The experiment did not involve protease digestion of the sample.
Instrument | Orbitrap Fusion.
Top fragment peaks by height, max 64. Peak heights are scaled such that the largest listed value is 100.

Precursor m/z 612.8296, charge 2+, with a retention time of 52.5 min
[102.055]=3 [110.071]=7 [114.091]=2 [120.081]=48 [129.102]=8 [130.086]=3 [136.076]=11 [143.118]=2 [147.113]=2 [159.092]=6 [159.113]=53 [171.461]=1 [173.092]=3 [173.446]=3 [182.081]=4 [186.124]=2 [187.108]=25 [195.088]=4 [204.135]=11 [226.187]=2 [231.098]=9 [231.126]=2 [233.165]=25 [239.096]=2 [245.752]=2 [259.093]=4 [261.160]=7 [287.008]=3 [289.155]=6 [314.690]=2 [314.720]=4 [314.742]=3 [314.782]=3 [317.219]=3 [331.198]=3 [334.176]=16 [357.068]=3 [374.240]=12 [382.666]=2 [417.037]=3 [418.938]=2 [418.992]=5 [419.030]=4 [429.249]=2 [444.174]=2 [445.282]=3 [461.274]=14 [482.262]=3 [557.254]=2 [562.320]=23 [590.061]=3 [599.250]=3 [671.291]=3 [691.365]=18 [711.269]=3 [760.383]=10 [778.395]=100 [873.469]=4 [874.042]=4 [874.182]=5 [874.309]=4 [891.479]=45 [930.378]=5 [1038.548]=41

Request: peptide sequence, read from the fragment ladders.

Precursor m/z 612.8296, charge 2+, neutral mass 1223.645 Da.

Series: y; read from: C-terminus; start: water plus a proton (19.018):
y1 147.113: +128.095 = K
y2 204.135: +57.022 = G
y3 317.219: +113.084 = L/I
y4 374.240: +57.021 = G
y5 461.274: +87.034 = S
y6 562.320: +101.046 = T
y7 691.365: +129.045 = E
y8 778.395: +87.030 = S
y9 891.479: +113.084 = L/I
y10 1038.548: +147.069 = F
From the last y ion to the intact peptide (MH+): 186.10 = perhaps S + V (order unknown)

With a proton (1.007) as the starting point, the b ladder from the N-terminus reads:
b2 187.108: +186.101 = perhaps S + V (order unknown)
b3 334.176: +147.068 = F

These singly charged ions give only part of the sequence: [gap 186.101]FLSETSGLGK. L is written for L/I.

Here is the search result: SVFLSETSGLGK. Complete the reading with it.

Gap 186.101 -> SV (186.100)
Peptide mass: 1223.640 Da (calculated).

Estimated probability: 99%
Ions assigned: [(102.06, "imm E"), (120.08, "imm F"), (129.10, "y1-H2O"), (130.09, "y1-NH3"), (147.11, "y1"), (159.11, "a2"), (186.12, "y2-H2O"), (187.11, "b2"), (204.14, "y2"), (231.10, "internal ET"), (233.17, "internal FL-CO"), (261.16, "internal FL"), (317.22, "y3"), (334.18, "b3"), (374.24, "y4"), (429.25, "b4-H2O"), (461.27, "y5"), (562.32, "y6"), (691.37, "y7"), (760.38, "y8-H2O"), (778.40, "y8"), (873.47, "y9-H2O"), (891.48, "y9"), (1038.55, "y10")]